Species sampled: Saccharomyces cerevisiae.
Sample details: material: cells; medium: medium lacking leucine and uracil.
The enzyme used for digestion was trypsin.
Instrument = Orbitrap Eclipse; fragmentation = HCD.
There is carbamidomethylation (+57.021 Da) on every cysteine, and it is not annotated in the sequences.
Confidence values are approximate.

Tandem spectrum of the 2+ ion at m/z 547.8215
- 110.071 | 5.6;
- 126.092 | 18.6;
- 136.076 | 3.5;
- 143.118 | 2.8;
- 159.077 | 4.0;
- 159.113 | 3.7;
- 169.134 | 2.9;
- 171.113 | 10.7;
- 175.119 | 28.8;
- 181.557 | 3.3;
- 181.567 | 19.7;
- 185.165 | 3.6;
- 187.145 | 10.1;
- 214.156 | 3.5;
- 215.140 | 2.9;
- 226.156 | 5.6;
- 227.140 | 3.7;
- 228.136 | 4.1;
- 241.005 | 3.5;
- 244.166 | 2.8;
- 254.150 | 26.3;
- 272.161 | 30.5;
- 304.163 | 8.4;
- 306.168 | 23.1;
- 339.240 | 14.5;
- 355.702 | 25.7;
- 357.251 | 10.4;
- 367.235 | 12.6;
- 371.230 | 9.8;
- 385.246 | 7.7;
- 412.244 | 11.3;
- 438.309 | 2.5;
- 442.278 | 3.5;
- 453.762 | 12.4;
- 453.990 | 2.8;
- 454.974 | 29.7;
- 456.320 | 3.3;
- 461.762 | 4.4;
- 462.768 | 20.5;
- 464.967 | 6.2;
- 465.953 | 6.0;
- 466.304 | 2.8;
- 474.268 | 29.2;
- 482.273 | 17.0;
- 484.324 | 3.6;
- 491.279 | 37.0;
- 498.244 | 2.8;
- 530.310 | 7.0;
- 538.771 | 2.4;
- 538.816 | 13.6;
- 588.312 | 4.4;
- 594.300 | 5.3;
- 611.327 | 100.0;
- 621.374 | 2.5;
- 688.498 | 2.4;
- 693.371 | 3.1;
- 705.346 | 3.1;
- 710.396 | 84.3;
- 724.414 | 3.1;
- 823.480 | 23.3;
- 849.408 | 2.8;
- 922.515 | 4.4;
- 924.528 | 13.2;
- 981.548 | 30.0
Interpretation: IGTIVHK[+42.0106]ER
ID confidence: very high, 99%
Mods: acetylation on K7
Monoisotopic mass: 1093.6244 Da
Cleavages seen: 8 of 8
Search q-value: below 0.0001
Taxon: Saccharomyces cerevisiae
Observed mass: 1093.628 Da
Residues the ladder does not order: none
Annotation: y1 (175.119), y2 (304.163), y3 (474.268), y4 (611.327), y4++ (306.168), y5 (710.396), y5++ (355.702), y6 (823.480), y6++ (412.244), y7 (924.528), y7++ (462.768), y8 (981.548), y8++ (491.279), b2 (171.113), b3 (272.161), b4 (385.246), b6 (621.374), y4-NH3 (594.300), y5-NH3 (693.371), y7-H2O++ (453.762), y8-H2O++ (482.273), b3-H2O (254.150), b4-H2O (367.235), b5-H2O (466.304), a2 (143.118), a3 (244.166), a4 (357.251), precursor-H2O++ (538.816), internal GT (159.077), internal TI-CO (187.145), internal TI (215.140), internal GTIV (371.230), immonium H (110.071), immonium K(ac)-NH3 (126.092)